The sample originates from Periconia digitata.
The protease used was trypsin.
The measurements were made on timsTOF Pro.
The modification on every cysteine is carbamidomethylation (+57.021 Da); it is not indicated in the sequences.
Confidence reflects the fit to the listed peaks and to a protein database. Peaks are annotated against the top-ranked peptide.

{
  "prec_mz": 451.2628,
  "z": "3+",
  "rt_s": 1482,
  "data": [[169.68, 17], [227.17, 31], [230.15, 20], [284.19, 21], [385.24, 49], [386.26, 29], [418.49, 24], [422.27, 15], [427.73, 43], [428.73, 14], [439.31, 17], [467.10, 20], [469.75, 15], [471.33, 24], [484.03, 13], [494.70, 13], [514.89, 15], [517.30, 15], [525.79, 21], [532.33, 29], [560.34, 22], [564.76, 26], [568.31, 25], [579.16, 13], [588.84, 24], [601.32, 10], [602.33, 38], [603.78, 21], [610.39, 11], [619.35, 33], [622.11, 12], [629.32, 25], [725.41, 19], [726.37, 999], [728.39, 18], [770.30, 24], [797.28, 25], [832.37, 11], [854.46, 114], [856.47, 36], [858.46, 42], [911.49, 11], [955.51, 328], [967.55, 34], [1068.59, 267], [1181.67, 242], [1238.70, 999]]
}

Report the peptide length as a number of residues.
It contains 12 residues.

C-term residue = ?
Arginine (R).

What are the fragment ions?
- 227.17: internal-II
- 230.15: internal-TK
- 284.19: b3
- 385.24: internal-GIIT
- 469.75: y8-17^2+
- 525.79: y9-18^2+
- 629.32: y5
- 726.37: y6
- 854.46: y7
- 955.51: y8
- 967.55: b9
- 1068.59: y9
- 1181.67: y10
- 1238.70: y11

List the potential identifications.
LGIITKPDELPR (confidence 0.99)

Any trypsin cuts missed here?
No missed cleavages.

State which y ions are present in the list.
y5, y6, y7, y8, y9, y10 and y11.